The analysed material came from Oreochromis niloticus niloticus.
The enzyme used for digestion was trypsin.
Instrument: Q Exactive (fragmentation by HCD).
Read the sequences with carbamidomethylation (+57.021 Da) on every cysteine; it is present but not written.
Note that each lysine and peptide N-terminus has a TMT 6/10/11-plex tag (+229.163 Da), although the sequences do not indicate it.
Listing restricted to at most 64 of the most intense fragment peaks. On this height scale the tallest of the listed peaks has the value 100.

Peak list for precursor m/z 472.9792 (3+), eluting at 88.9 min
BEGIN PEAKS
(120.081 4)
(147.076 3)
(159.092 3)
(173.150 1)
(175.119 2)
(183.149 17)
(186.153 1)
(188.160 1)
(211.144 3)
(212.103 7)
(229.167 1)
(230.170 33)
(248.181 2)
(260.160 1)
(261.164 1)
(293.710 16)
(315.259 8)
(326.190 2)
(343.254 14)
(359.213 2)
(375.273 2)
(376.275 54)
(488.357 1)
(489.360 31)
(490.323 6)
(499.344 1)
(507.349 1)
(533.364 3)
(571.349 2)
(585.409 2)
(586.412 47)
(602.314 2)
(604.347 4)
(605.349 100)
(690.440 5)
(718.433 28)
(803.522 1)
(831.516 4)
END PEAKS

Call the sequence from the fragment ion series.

A neutral mass of 1415.916 Da follows from the precursor at m/z 472.9792 with charge 3+.

Here is the y series, read from the C-terminus and starting from water plus a proton (19.018):
y1 376.275: +357.257 = K(+229.16)
y2 489.360: +113.085 = L/I
y3 586.412: +97.052 = P
What remains between the final y ion and the whole peptide (MH+)? 830.51 = unidentified residues

b series, N-terminal residue first, counted from a proton (1.007):
b1 343.254: +342.247 = L/I with the terminal +229.16
b2 490.323: +147.069 = F
b3 605.349: +115.026 = D
b4 718.433: +113.084 = L/I
b5 831.516: +113.083 = L/I
From the last b ion to the whole peptide (MH+ - H2O): 567.40 = unidentified residues

The matching peptide is IFDLLPLK; 1415.916 Da is its calculated mass. The steps do not tell L from I, so the letters chosen there are not shown by the ladders.

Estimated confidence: 0.99
Ions assigned:
605.349  b3
376.275  y1
586.412  y3
230.170  cleaved tag
489.360  y2
718.433  b4
183.149  internal-LP-CO
293.710  y3^2
343.254  b1
315.259  a1
490.323  b2
690.440  a4
120.081  F immonium
831.516  b5
211.144  internal-LP
803.522  a5